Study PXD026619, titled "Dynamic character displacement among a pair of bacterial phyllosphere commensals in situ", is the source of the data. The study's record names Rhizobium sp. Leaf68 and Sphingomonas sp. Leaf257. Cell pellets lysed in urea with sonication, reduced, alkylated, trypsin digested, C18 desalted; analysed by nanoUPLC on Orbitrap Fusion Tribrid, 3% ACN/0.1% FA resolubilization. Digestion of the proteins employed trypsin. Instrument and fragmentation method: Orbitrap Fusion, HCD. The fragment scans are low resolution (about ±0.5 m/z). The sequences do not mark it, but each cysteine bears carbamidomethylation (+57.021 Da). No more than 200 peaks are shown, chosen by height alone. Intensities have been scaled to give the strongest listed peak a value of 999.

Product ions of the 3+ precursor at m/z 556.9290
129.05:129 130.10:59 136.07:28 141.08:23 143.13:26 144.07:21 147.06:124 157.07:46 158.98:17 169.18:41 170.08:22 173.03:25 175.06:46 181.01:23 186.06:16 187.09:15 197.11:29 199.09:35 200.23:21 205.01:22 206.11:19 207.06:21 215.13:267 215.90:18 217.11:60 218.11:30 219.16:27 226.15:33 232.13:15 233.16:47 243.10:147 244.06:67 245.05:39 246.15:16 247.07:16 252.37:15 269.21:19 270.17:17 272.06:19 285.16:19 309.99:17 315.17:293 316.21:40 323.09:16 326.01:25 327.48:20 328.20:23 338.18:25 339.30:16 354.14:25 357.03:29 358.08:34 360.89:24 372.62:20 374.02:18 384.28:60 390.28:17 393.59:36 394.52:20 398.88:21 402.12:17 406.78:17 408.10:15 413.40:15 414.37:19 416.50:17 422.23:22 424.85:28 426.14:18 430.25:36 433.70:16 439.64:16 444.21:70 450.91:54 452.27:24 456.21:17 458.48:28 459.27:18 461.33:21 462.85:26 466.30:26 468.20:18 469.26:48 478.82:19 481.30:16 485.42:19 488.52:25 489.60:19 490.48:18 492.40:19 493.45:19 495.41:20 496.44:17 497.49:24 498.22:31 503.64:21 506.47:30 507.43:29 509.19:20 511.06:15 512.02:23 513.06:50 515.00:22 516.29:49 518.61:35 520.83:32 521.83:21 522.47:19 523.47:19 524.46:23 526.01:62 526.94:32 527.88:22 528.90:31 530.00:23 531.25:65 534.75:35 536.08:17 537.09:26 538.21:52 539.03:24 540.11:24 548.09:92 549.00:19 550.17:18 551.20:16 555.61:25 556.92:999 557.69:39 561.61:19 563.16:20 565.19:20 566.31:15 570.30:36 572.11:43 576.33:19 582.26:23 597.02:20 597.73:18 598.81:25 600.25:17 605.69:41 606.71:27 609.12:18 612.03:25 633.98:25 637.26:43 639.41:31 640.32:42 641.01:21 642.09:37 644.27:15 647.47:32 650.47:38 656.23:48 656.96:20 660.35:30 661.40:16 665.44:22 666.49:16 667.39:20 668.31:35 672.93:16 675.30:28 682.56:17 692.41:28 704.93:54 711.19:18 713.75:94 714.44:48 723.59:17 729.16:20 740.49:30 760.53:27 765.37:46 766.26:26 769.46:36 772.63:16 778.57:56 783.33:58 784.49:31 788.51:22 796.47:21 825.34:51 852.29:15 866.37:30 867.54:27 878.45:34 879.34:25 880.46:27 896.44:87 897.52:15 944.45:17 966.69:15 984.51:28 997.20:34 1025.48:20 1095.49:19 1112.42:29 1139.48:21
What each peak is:
* 147.06 = y1 +K
* 218.11 = y2 +A
* 315.17 = y3 +P
* 430.25 = y4 +D
* 531.25 = y5 +T
* 668.31 = y6 +H
* 783.33 = y7 +D
* 896.44 = y8 +L
* 1025.48 = y9 +E
* 1139.48 = y10 +N
* 605.69 = y11²⁺ +A
* 656.23 = y12²⁺ +T
* 713.75 = y13²⁺ +D
* 778.57 = y14²⁺ +E
* 243.10 = b2 +LE
* 358.08 = b3 +D
* 644.27 = b6 +TAN
* 129.05 = y1-H2O
* 215.13 = a2
* 784.49 = y7 isotope
* 897.52 = y8 isotope
Call: LEDTANELDHTDPAK
Probability: 99%
Modified residues: none
Calculated monoisotopic mass: 1667.7639 Da
Error: +0.8 ppm
Intensity explained: 22%